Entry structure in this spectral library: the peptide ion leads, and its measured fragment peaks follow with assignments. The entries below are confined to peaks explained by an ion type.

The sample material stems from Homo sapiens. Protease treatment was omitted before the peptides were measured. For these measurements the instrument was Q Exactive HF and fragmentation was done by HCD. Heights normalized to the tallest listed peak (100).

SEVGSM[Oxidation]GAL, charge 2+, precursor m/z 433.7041
72.082	18	imm. V
86.098	100	imm. L/I
101.072	6	internal GA-CO
129.067	6	internal GA
132.103	90	y1+
189.089	43	a2+
203.141	9	y2+
205.066	7	internal M[Oxidation]G
217.084	54	b2+
235.077	5	internal SM[Oxidation]
276.103	6	internal M[Oxidation]GA
292.099	7	internal GSM[Oxidation]
316.154	4	b3+
349.121	5	internal GSM[Oxidation]G
442.197	6	b5-H2O+
646.254	8	b7-H2O+
664.265	5	b7+
Match confidence: very high

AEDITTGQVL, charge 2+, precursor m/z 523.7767
84.046	18	imm. E-H2O
86.098	100	imm. L/I
101.072	16	imm. Q
102.056	13	imm. E
132.103	79	y1+
159.078	6	internal TG
173.094	35	a2+
186.089	25	internal GQ
201.089	35	b2+
201.125	18	internal DI-CO
203.104	10	internal TT
217.084	5	internal ED-CO
229.121	7	internal DI
231.172	28	y2+
245.079	5	internal ED
285.159	8	internal GQV
287.138	17	internal TGQ
312.158	6	internal DIT-H2O
316.117	55	b3+
330.169	6	internal DIT
386.207	6	internal TGQV
388.186	15	internal TTGQ
401.206	13	a4+
429.201	8	b4+
530.249	7	b5+
613.289	6	b6-H2O+
Match confidence: very high